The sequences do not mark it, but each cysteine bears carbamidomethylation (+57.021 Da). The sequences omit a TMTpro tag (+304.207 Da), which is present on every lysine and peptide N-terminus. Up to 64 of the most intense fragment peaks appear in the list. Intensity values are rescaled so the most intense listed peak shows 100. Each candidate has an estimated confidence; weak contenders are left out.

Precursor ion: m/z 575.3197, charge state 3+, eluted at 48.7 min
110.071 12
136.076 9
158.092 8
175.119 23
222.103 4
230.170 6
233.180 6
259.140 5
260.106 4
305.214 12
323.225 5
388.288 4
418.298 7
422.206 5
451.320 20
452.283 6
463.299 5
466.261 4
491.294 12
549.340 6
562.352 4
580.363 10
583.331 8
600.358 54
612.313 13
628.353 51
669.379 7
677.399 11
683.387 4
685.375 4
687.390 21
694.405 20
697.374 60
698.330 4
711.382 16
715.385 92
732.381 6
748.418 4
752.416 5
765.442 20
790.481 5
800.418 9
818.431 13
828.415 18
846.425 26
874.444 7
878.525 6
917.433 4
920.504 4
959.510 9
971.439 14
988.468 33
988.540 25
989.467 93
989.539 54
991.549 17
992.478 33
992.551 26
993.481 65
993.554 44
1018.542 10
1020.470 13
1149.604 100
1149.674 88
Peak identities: {"y1": 451.320, "y2": 580.363, "y3": 694.405, "y4": 765.442, "y5": 878.525, "b1": 491.294, "b2": 628.353, "b3": 715.385, "b4": 846.425, "b5": 959.510, "y2-H2O": 562.352, "y4-NH3": 748.418, "y6-H2O": 991.549, "b3-H2O": 697.374, "b4-H2O": 828.415, "a1": 463.299, "a2": 600.358, "a3": 687.390, "a4": 818.431, "immonium H": 110.071, "tag ion": 305.214}
Top hit: WHSMLANEK
Conf.: 99%
Precursor mass error: +0.0 ppm
Intensity explained: 38%
Backbone bonds with an ion: 8 of 8
From protein: SPRY domain-containing protein 4 (Spryd4, Q4FZT8)
Protein's organism: Rattus norvegicus
Order not shown by the fragments: none

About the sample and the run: Origin (species): Rattus norvegicus. The sample: material: hippocampus; time: aged (70 weeks old at start); tmt mix: ethanol gavage and water gavage rats; fraction: 13. The proteins had been digested by trypsin. Mass spectrometer used: Q Exactive HF.